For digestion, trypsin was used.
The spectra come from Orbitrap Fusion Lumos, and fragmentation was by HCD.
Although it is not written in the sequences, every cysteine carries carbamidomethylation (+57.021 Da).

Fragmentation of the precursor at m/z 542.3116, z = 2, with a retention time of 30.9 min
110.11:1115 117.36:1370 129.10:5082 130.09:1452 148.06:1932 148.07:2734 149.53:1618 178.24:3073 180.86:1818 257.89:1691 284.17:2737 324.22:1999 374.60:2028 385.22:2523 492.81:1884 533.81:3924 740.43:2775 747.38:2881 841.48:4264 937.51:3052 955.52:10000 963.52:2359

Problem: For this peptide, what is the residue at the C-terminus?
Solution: Residue: lysine (K).

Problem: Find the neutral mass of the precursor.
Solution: Take the m/z, subtract 1.00728, multiply what remains by 2, and you get 1082.609 Da.

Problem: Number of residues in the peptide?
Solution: 9 residues long.

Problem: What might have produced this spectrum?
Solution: KNTLEITHK (99%)

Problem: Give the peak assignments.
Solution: 129.10 is y1-H2O, 130.09 is y1-NH3, 284.17 is y2, 385.22 is y3, 533.81 is precursor-NH3++, 740.43 is y6, 841.48 is y7, 937.51 is b8, 955.52 is y8

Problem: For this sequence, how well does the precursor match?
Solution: Calculation gives m/z 542.3115, hence an error of +0.2 ppm.